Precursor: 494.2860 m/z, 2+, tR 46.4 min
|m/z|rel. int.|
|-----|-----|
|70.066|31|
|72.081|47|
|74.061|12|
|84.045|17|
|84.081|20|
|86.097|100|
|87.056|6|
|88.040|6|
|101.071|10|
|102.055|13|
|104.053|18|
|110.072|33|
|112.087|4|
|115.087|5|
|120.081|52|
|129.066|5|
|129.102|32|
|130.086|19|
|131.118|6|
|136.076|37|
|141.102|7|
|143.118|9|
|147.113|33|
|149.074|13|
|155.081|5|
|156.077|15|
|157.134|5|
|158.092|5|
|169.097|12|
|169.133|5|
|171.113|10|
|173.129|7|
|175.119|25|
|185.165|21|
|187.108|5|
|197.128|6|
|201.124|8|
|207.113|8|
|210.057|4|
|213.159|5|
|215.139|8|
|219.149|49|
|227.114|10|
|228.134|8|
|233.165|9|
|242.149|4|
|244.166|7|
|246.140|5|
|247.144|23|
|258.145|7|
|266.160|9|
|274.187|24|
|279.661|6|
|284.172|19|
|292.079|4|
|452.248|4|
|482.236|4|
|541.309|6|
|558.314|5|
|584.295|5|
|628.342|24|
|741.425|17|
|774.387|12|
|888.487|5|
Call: VFISSGIHK (near certain)
Mods: none | Formula: C46H74N12O12 | Calculated mass: 986.5549 Da | Error: +2.6 ppm | Bonds covered: 6 of 8 | Protein's organism: Caenorhabditis elegans | Neutral mass: 986.557 Da
Ions assigned: y1 = 147.113, y2 = 284.172, y5 = 541.309, y6 = 628.342, y7 = 741.425, y8 = 888.487, b2 = 247.144, y1-H2O = 129.102, y1-NH3 = 130.086, y2-H2O = 266.160, a2 = 219.149, int. GI-CO = 143.118, int. GI = 171.113, int. IS-CO = 173.129, int. IS = 201.124, int. SGI = 258.145, immonium V = 72.081, immonium K-NH3 = 84.081, immonium L/I = 86.097, immonium H = 110.072, immonium F = 120.081

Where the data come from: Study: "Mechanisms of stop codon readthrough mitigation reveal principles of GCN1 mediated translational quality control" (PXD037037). The study's record names Caenorhabditis elegans and Homo sapiens. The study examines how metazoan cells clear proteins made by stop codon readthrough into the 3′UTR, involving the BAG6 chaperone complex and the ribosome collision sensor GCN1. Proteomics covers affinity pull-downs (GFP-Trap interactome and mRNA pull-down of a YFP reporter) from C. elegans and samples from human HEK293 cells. The peptides result from digestion with trypsin. Acquisition: HCD on Q Exactive HF.